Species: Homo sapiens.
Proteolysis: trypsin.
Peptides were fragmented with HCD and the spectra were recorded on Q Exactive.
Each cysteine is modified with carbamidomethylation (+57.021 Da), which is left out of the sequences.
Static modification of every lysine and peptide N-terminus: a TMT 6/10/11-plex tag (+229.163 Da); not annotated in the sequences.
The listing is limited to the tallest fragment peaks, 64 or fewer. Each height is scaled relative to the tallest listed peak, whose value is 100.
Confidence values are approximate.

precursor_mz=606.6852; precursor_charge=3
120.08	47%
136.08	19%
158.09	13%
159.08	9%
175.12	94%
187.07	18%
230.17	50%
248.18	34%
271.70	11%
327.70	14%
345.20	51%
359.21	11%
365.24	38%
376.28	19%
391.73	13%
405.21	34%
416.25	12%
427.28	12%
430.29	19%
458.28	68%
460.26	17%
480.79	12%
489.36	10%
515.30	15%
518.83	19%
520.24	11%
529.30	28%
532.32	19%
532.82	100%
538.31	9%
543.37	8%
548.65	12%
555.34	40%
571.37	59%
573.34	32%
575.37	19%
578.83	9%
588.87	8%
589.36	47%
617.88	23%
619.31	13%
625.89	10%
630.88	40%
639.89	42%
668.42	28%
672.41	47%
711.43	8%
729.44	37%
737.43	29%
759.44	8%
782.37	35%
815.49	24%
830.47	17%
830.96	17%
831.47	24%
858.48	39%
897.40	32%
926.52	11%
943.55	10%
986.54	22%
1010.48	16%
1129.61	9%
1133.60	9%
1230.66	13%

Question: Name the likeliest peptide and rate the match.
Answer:
- DLLTGEQFIQLRR 99%

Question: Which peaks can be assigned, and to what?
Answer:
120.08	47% [imm. F]
136.08	19% [n/a]
158.09	13% [y_1-NH3]
159.08	9% [internal TG]
175.12	94% [y_1]
187.07	18% [internal GE]
230.17	50% [tag ion]
248.18	34% [n/a]
271.70	11% [n/a]
327.70	14% [n/a]
345.20	51% [b_1]
359.21	11% [n/a]
365.24	38% [n/a]
376.28	19% [n/a]
391.73	13% [n/a]
405.21	34% [n/a]
416.25	12% [n/a]
427.28	12% [y_3-NH3]
430.29	19% [a_2]
458.28	68% [b_2]
460.26	17% [n/a]
480.79	12% [y_7++]
489.36	10% [n/a]
515.30	15% [n/a]
518.83	19% [n/a]
520.24	11% [n/a]
529.30	28% [n/a]
532.32	19% [n/a]
532.82	100% [n/a]
538.31	9% [n/a]
543.37	8% [a_3]
548.65	12% [n/a]
555.34	40% [y_4-NH3]
571.37	59% [b_3]
573.34	32% [n/a]
575.37	19% [n/a]
578.83	9% [n/a]
588.87	8% [n/a]
589.36	47% [n/a]
617.88	23% [n/a]
619.31	13% [n/a]
625.89	10% [n/a]
630.88	40% [n/a]
639.89	42% [n/a]
668.42	28% [y_5-NH3]
672.41	47% [b_4]
711.43	8% [b_5-H2O]
729.44	37% [b_5]
737.43	29% [y_12++]
759.44	8% [n/a]
782.37	35% [n/a]
815.49	24% [y_6-NH3]
830.47	17% [n/a]
830.96	17% [n/a]
831.47	24% [n/a]
858.48	39% [b_6]
897.40	32% [n/a]
926.52	11% [n/a]
943.55	10% [y_7-NH3]
986.54	22% [b_7]
1010.48	16% [n/a]
1129.61	9% [y_9-NH3]
1133.60	9% [b_8]
1230.66	13% [y_10-NH3]

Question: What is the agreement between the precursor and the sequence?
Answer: Calc. m/z 606.6860, error -1.3 ppm.